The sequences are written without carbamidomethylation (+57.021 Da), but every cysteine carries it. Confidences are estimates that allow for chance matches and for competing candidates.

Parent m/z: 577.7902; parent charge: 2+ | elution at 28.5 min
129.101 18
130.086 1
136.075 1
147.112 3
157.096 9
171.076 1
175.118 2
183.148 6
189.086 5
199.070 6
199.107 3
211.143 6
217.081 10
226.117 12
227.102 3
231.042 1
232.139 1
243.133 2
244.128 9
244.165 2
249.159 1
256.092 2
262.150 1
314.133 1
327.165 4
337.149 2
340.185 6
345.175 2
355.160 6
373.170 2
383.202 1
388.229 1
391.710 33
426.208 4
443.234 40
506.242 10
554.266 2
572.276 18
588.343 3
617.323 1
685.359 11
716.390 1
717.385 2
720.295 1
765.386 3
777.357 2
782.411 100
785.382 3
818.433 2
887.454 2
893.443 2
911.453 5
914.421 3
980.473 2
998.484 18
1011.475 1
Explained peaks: {"129.101": "a2", "157.096": "b2", "175.118": "y1", "183.148": "internal PL-CO", "189.086": "internal SE-CO", "199.070": "internal SE-H2O", "199.107": "internal EP-CO", "211.143": "internal PL", "217.081": "internal SE", "226.117": "b3-H2O", "227.102": "internal EP", "232.139": "y2", "243.133": "internal LE", "244.128": "b3", "314.133": "internal SEP", "340.185": "internal EPL", "345.175": "a4", "355.160": "b4-H2O", "373.170": "b4", "391.710": "y7++", "426.208": "y4-NH3", "443.234": "y4", "554.266": "y5-H2O", "572.276": "y5", "685.359": "y6", "765.386": "y7-NH3", "782.411": "y7", "893.443": "y8-H2O", "911.453": "y8", "998.484": "y9"}
Match: GVSEPLEPNGR - almost certain, 99%
Mods: none | Chemical formula: C48H79N15O18 | Calculated mass: 1153.5728 Da | Bonds covered: 8 of 10 | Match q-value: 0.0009 | Protein match: Myeloperoxidase (Mpo, P11247) | Observed mass: 1153.566 Da | Termini: one end was not made by the enzyme | Residues whose order the peaks leave open: G1-V2, P8-N9

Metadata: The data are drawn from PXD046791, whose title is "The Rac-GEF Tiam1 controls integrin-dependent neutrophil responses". The sample was obtained from Mus musculus. Sample conditions: material: neutrophils; treatment: fMLP; bait GST-Rac1-G15A; extract: GST-Rac1-G15A pull-down, high-pH reversed-phase fractions. Protein digestion was performed with trypsin. Acquisition: HCD on Orbitrap Fusion Lumos.